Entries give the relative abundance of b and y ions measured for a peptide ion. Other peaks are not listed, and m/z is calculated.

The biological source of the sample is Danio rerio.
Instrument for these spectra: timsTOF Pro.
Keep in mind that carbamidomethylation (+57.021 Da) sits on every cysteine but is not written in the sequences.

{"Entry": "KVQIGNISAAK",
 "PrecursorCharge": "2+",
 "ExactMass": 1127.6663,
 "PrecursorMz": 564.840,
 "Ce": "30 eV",
 "peakList": [[218.150, 328, "y2+"], [228.171, 226, "b2+"], [289.187, 500, "y3+"], [356.229, 437, "b3+"], [376.219, 905, "y4+"], [469.313, 515, "b4+"], [489.303, 429, "y5+"], [526.335, 78, "b5+"], [603.346, 281, "y6+"], [640.378, 539, "b6+"], [660.367, 999, "y7+"], [753.462, 343, "b7+"], [773.452, 749, "y8+"], [840.494, 375, "b8+"], [901.510, 585, "y9+"], [911.531, 343, "b9+"], [982.568, 304, "b10+"], [1000.579, 585, "y10+"]]}

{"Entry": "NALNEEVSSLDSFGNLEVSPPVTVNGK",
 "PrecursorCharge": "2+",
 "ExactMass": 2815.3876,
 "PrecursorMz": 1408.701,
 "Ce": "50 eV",
 "peakList": [[318.177, 590, "y3+"], [413.214, 284, "b4+"], [417.246, 624, "y4+"], [518.293, 511, "y5+"], [542.257, 601, "b5+"], [617.362, 409, "y6+"], [671.299, 272, "b6+"], [714.414, 647, "y7+"], [770.368, 272, "b7+"], [811.467, 999, "y8+"], [857.400, 272, "b8+"], [898.499, 670, "y9+"], [944.432, 397, "b9+"], [997.568, 227, "y10+"], [1057.516, 227, "b10+"], [1126.610, 102, "y11+"], [1172.543, 125, "b11+"], [1239.694, 102, "y12+"], [1259.575, 102, "b12+"], [1353.737, 272, "y13+"], [1406.643, 670, "b13+"], [1410.759, 545, "y14+"]]}

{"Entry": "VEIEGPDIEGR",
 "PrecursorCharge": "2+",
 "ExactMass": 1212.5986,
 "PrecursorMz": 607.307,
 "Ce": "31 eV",
 "peakList": [[229.118, 100, "b2+"], [232.140, 59, "y2+"], [342.202, 212, "b3+"], [361.183, 307, "y3+"], [471.245, 117, "b4+"], [474.267, 474, "y4+"], [528.266, 81, "b5+"], [589.294, 114, "y5+"], [625.319, 64, "b6+"], [686.347, 265, "y6+"], [743.368, 999, "y7+"], [853.430, 81, "b8+"], [872.411, 246, "y8+"], [985.495, 106, "y9+"], [1114.537, 39, "y10+"]]}

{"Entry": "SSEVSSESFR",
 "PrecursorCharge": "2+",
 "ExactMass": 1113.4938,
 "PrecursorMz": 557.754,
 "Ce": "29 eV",
 "peakList": [[304.114, 912, "b3+"], [322.187, 999, "y2+"], [403.182, 869, "b4+"], [409.219, 869, "y3+"], [490.214, 376, "b5+"], [538.262, 333, "y4+"], [625.294, 840, "y5+"], [712.326, 622, "y6+"], [811.394, 709, "y7+"], [940.437, 825, "y8+"], [1027.469, 362, "y9+"]]}

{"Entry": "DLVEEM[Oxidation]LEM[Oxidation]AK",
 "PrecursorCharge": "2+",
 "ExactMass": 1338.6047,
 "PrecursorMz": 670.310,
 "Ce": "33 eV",
 "peakList": [[229.118, 752, "b2+"], [328.187, 835, "b3+"], [365.185, 670, "y3+"], [457.229, 999, "b4+"], [494.228, 846, "y4+"], [586.272, 141, "b5+"], [607.312, 247, "y5+"], [733.307, 247, "b6+"], [754.347, 259, "y6+"], [883.390, 599, "y7+"], [1012.433, 599, "y8+"], [1111.501, 435, "y9+"]]}

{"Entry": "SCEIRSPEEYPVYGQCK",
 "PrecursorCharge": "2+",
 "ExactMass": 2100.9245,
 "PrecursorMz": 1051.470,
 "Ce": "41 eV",
 "peakList": [[307.143, 895, "y2+"], [435.202, 187, "y3+"], [492.223, 874, "y4+"], [646.298, 500, "b5+"], [655.287, 999, "y5+"], [733.330, 437, "b6+"], [851.408, 187, "y7+"], [959.425, 187, "b8+"], [1014.471, 270, "y8+"], [1088.468, 229, "b9+"], [1251.531, 666, "b10+"], [1447.652, 187, "b12+"]]}

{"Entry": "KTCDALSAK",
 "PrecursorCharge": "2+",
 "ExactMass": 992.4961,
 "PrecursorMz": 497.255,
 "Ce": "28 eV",
 "peakList": [[218.150, 118, "y2+"], [305.182, 999, "y3+"], [390.181, 513, "b3+"], [418.266, 500, "y4+"], [489.303, 434, "y5+"], [505.208, 789, "b4+"], [576.245, 131, "b5+"], [604.330, 473, "y6+"], [689.329, 683, "b6+"], [764.361, 171, "y7+"], [776.361, 118, "b7+"], [847.398, 289, "b8+"], [865.408, 815, "y8+"]]}

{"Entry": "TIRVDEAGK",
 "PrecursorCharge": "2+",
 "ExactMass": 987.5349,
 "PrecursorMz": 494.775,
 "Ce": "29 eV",
 "peakList": [[204.134, 582, "y2+"], [215.139, 235, "b2+"], [275.171, 454, "y3+"], [371.240, 256, "b3+"], [404.214, 417, "y4+"], [470.309, 144, "b4+"], [519.241, 139, "y5+"], [585.336, 999, "b5+"], [618.309, 128, "y6+"], [714.378, 855, "b6+"], [774.410, 775, "y7+"], [785.415, 785, "b7+"], [842.437, 978, "b8+"], [887.495, 305, "y8+"]]}

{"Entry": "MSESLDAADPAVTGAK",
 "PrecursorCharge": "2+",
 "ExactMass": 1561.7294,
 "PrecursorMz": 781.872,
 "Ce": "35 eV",
 "peakList": [[219.080, 311, "b2+"], [275.171, 60, "y3+"], [348.122, 180, "b3+"], [376.219, 664, "y4+"], [435.154, 257, "b4+"], [475.287, 54, "y5+"], [546.325, 191, "y6+"], [548.238, 269, "b5+"], [643.377, 999, "y7+"], [663.265, 174, "b6+"], [734.303, 287, "b7+"], [758.404, 263, "y8+"], [805.340, 66, "b8+"], [829.441, 407, "y9+"], [900.479, 449, "y10+"], [920.367, 66, "b9+"], [1015.505, 634, "y11+"], [1088.456, 269, "b11+"], [1128.589, 191, "y12+"], [1215.622, 120, "y13+"]]}

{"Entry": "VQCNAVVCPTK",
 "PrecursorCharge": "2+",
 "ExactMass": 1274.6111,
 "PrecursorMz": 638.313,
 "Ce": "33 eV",
 "peakList": [[228.134, 524, "b2+"], [345.213, 781, "y3+"], [388.165, 169, "b3+"], [502.208, 322, "b4+"], [505.244, 999, "y4+"], [573.245, 419, "b5+"], [604.312, 660, "y5+"], [672.313, 161, "b6+"], [703.381, 620, "y6+"], [771.382, 226, "b7+"], [774.418, 660, "y7+"], [888.461, 806, "y8+"], [931.412, 338, "b8+"], [1048.491, 685, "y9+"], [1176.550, 81, "y10+"]]}

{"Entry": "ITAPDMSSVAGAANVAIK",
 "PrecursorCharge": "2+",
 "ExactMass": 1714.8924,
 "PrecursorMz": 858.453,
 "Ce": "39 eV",
 "peakList": [[215.139, 95, "b2+"], [260.197, 88, "y2+"], [286.176, 57, "b3+"], [383.229, 43, "b4+"], [430.302, 87, "y4+"], [498.256, 112, "b5+"], [544.345, 81, "y5+"], [615.382, 333, "y6+"], [629.296, 202, "b6+"], [686.420, 138, "y7+"], [716.328, 159, "b7+"], [743.441, 999, "y8+"], [803.360, 33, "b8+"], [814.478, 820, "y9+"], [902.429, 34, "b9+"], [913.547, 556, "y10+"], [973.466, 89, "b10+"], [1000.579, 712, "y11+"], [1030.487, 21, "b11+"], [1087.611, 847, "y12+"], [1101.525, 23, "b12+"], [1172.562, 54, "b13+"], [1218.651, 99, "y13+"], [1286.604, 21, "b14+"], [1333.678, 81, "y14+"], [1385.673, 36, "b15+"], [1430.731, 200, "y15+"], [1456.710, 9, "b16+"], [1501.768, 50, "y16+"], [1569.794, 37, "b17+"]]}

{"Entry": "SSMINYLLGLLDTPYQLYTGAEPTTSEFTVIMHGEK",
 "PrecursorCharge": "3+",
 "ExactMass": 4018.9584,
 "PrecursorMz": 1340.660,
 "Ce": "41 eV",
 "peakList": [[306.112, 833, "b3+"], [419.196, 703, "b4+"], [601.276, 426, "y5+"], [696.302, 500, "b6+"], [714.360, 684, "y6+"], [788.887, 777, "y14++"], [809.386, 647, "b7+"], [813.429, 999, "y7+"], [853.409, 555, "y15++"], [922.470, 647, "b8+"], [1092.576, 166, "b10+"], [1106.036, 721, "y20++"], [1300.123, 592, "y23++"], [1350.647, 185, "y24++"], [1421.734, 500, "b13+"], [1464.702, 962, "y26++"], [1549.755, 166, "y28++"]]}

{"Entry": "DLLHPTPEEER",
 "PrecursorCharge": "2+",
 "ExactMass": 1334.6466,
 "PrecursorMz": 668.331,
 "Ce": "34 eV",
 "peakList": [[229.118, 692, "b2+"], [304.162, 999, "y2+"], [433.204, 746, "y3+"], [479.261, 966, "b4+"], [562.247, 307, "y4+"], [576.314, 132, "b5+"], [659.299, 252, "y5+"], [677.362, 340, "b6+"], [760.347, 274, "y6+"], [857.400, 296, "y7+"], [903.457, 274, "b8+"], [994.459, 637, "y8+"], [1032.500, 549, "b9+"], [1107.543, 209, "y9+"]]}